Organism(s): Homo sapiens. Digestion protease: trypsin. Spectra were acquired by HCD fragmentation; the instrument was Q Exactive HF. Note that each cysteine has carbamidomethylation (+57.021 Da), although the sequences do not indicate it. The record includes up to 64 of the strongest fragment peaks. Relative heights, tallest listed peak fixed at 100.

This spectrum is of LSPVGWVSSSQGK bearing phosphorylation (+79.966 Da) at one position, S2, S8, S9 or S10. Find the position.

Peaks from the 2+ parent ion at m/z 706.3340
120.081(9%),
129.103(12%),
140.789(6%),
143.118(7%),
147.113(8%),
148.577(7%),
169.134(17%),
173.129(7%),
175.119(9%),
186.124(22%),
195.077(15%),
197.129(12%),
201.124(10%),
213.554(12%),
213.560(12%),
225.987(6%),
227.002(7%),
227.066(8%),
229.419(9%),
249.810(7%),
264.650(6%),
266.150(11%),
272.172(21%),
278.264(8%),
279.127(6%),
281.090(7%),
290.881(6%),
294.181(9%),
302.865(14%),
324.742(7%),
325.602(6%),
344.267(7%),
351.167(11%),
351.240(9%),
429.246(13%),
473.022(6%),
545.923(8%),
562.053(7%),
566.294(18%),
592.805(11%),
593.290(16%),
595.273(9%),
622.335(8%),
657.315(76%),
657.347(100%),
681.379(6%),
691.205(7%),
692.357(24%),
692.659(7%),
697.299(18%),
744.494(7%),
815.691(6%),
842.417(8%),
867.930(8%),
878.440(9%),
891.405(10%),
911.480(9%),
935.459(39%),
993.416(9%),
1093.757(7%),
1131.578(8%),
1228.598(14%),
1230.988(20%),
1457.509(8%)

The modification is located at S2, i.e. LS(ph)PVGWVSSSQGK. S2 accounts for y11++ at 566.294, y7 at 692.357 and y9 at 935.459, which S8 cannot do. The observation of y11++ at 566.294, y7 at 692.357 and y9 at 935.459 is consistent with S2 and inconsistent with S9. y11++ at 566.294, y7 at 692.357 and y9 at 935.459 can be explained by S2 but not by S10.

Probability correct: 99%
Identified fragments: 657.347 -> precursor-H3PO4++, 935.459 -> y9, 692.357 -> y7, 186.124 -> y2-H2O, 566.294 -> y11++, 593.290 -> y6, 129.103 -> y1-H2O, 878.440 -> y8, 622.335 -> b6-H3PO4, 1131.578 -> y11, 147.113 -> y1, 281.090 -> b2